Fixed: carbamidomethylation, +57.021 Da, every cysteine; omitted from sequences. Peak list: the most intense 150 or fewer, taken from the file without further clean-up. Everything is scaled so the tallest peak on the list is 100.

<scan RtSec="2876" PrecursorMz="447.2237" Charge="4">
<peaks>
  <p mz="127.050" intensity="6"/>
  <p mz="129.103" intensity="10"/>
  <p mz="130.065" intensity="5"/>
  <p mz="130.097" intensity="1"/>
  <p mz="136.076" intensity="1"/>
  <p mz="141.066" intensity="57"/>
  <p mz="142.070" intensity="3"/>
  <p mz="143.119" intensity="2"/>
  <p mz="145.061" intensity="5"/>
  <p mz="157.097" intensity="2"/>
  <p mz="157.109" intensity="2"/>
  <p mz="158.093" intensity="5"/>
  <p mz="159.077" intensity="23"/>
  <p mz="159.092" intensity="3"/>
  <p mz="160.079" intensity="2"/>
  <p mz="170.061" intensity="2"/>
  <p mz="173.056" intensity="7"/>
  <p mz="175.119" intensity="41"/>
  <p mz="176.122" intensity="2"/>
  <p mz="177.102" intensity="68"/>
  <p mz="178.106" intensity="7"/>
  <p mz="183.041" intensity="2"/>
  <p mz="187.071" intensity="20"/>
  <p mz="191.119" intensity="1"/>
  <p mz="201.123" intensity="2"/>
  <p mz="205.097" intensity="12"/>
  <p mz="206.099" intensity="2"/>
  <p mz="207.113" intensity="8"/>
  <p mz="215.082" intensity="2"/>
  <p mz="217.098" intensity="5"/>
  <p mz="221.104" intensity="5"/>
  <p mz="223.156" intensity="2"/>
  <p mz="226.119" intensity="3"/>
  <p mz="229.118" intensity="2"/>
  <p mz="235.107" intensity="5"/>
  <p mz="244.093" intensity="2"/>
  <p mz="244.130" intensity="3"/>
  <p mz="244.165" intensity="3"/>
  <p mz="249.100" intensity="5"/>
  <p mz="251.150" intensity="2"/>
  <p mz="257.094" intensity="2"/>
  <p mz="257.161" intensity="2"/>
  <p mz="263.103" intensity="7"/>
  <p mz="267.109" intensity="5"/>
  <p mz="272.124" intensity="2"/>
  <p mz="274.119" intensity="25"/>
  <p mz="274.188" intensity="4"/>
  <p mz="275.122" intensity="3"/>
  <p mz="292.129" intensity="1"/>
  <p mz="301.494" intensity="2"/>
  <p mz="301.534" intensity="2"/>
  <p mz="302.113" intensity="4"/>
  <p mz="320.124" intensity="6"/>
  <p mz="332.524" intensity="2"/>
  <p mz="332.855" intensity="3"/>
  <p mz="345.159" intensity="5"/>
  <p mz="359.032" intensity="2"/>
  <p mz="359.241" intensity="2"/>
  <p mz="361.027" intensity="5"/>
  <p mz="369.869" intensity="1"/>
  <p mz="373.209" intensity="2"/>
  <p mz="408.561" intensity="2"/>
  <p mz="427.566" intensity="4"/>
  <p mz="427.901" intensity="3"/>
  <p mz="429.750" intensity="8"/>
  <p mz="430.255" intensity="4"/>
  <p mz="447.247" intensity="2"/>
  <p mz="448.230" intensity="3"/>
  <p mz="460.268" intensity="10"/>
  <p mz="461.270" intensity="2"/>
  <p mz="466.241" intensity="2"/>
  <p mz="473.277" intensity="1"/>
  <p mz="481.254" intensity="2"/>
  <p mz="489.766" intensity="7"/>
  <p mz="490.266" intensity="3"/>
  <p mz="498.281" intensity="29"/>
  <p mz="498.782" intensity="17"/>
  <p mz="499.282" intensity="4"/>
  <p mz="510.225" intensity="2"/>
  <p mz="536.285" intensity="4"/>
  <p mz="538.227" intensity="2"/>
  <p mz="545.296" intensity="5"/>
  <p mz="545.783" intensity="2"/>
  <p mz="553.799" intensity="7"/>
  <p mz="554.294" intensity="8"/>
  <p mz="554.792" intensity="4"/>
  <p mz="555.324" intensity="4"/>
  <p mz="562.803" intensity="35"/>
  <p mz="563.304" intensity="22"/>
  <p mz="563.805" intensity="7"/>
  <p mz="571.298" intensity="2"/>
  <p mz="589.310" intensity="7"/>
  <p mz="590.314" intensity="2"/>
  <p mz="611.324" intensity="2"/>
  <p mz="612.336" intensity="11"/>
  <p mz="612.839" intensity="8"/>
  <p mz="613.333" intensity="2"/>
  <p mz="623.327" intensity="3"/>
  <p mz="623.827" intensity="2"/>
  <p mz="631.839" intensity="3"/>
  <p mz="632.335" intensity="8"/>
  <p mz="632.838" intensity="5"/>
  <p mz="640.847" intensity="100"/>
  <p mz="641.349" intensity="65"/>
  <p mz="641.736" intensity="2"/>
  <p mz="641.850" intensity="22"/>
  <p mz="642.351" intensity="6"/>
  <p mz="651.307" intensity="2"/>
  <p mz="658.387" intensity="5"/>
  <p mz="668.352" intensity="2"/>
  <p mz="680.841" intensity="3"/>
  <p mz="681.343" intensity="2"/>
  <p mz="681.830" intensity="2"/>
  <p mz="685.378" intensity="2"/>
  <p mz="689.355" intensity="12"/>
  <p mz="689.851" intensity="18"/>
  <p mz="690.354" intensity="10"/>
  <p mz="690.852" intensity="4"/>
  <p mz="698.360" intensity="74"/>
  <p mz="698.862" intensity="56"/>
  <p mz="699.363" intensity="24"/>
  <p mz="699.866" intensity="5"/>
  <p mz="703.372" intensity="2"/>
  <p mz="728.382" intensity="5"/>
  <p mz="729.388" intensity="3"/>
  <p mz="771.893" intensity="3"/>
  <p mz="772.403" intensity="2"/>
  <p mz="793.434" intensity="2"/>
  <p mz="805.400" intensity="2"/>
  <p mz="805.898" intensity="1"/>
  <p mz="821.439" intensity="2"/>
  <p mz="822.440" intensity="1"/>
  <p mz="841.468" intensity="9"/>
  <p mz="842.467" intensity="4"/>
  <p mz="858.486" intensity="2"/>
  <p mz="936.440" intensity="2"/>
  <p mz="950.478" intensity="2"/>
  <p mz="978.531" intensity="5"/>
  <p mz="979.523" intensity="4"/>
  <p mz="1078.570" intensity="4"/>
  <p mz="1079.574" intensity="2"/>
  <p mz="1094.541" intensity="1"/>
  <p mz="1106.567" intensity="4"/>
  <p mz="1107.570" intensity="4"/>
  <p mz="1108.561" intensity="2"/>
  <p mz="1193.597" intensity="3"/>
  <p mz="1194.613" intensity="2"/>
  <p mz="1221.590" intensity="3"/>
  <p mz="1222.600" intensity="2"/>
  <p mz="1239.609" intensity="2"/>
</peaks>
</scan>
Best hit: ADGFDGVEHLREWVR (0.99)
PTMs: none; Theoretical neutral mass: 1784.8594 Da; Precursor error: +3.5 ppm; Residues whose order the peaks leave open: A1-D2
Fragment assignments:
175.119 → y1+ +R
274.188 → y2+ +V
460.268 → y3+ +W
589.310 → y4+ +E
373.209 → y5++ +R
429.750 → y6++ +L
498.281 → y7++ +H
332.524 → y7+++
562.803 → y8++ +E
612.336 → y9++ +V
408.561 → y9+++
640.847 → y10++ +G
427.566 → y10+++
698.360 → y11++ +D
771.893 → y12++ +F
187.071 → b2+ +AD
244.093 → b3+ +G
157.109 → y1-H2O+
158.093 → y1-NH3+
257.161 → y2-NH3+
571.298 → y4-H2O+
728.382 → y5-NH3+
841.468 → y6-NH3+
978.531 → y7-NH3+
489.766 → y7-NH3++
553.799 → y8-H2O++
554.294 → y8-NH3++
631.839 → y10-H2O++
632.335 → y10-NH3++
689.355 → y11-H2O++
689.851 → y11-NH3++
159.077 → a2+
129.103 → int(GV-CO)
145.061 → int(DG-CO)
157.097 → int(GV)
173.056 → int(DG)
177.102 → int(GF-CO)
201.123 → int(VE-CO)
205.097 → int(GF)
223.156 → int(HL-CO)
229.118 → int(VE)
235.107 → int(FD-CO)
249.100 → int(EH-H2O)
251.150 → int(HL)
263.103 → int(FD)
267.109 → int(EH)
272.124 → int(DGV)
320.124 → int(DGF)
159.092 → immonium W
160.079 → a2+ isotope
176.122 → y1+ isotope
178.106 → int(GF-CO) isotope
206.099 → int(GF) isotope
427.901 → y10+++ isotope
430.255 → y6++ isotope
461.270 → y3+ isotope
490.266 → y7-NH3++ isotope
498.782 → y7++ isotope
499.282 → y7++ 2nd isotope
554.792 → y8-NH3++ isotope
563.304 → y8++ isotope
563.805 → y8++ 2nd isotope
590.314 → y4+ isotope
612.839 → y9++ isotope
632.838 → y10-NH3++ isotope
641.349 → y10++ isotope
641.850 → y10++ 2nd isotope
642.351 → y10++ 3rd isotope
690.354 → y11-NH3++ isotope
690.852 → y11-NH3++ 2nd isotope
698.862 → y11++ isotope
699.363 → y11++ 2nd isotope
699.866 → y11++ 3rd isotope
729.388 → y5-NH3+ isotope
842.467 → y6-NH3+ isotope

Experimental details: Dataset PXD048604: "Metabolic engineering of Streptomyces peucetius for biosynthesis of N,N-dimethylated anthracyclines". organism=Streptomyces peucetius subsp. caesius. Protease: trypsin. MS/MS on Q Exactive HF, fragmentation by HCD.